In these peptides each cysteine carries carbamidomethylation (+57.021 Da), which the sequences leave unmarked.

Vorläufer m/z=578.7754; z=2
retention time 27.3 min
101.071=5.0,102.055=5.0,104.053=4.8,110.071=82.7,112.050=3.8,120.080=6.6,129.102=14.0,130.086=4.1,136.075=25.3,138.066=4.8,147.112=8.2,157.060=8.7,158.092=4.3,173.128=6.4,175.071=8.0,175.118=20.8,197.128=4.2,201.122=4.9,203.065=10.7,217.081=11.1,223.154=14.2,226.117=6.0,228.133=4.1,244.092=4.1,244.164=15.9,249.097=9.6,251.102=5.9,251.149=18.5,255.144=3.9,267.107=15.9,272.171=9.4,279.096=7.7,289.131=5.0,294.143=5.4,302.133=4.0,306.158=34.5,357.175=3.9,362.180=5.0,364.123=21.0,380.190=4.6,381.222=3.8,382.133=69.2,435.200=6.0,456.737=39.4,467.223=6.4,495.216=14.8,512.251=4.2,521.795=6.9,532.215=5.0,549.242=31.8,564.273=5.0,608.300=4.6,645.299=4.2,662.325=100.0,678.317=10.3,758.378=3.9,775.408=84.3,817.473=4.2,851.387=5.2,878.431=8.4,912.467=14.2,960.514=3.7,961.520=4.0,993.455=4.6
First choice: DEHLLNEMR - very high
Chemical formula: C47H77N15O17S
Theoretical neutral mass: 1155.5343 Da
Precursor mass error: +1.7 ppm
Bonds covered: 7 of 8
Observed mass: 1155.536 Da
Ion assignments: 102.055 (immonium E) | 104.053 (immonium M) | 110.071 (immonium H) | 158.092 (y1-NH3) | 175.118 (y1) | 217.081 (a2) | 223.154 (int HL-CO) | 228.133 (int LN) | 244.092 (int NE) | 249.097 (int EH-H2O) | 251.149 (int HL) | 267.107 (int EH) | 289.131 (y2-NH3) | 306.158 (y2) | 357.175 (int LNE) | 362.180 (int EHL-H2O) | 364.123 (b3-H2O) | 380.190 (int EHL) | 382.133 (b3) | 435.200 (y3) | 456.737 (y7++) | 467.223 (a4) | 495.216 (b4) | 512.251 (y8-H2O++) | 532.215 (y4-NH3) | 549.242 (y4) | 608.300 (b5) | 645.299 (y5-NH3) | 662.325 (y5) | 758.378 (y6-NH3) | 775.408 (y6) | 851.387 (b7) | 912.467 (y7)

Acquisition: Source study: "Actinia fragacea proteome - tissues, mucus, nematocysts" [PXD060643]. This one is from Actinia fragacea. Experimental condition: extract: SDT buffer protein extract, trypsin digest. Peptides were produced with trypsin as the protease. These spectra were measured on Q Exactive HF.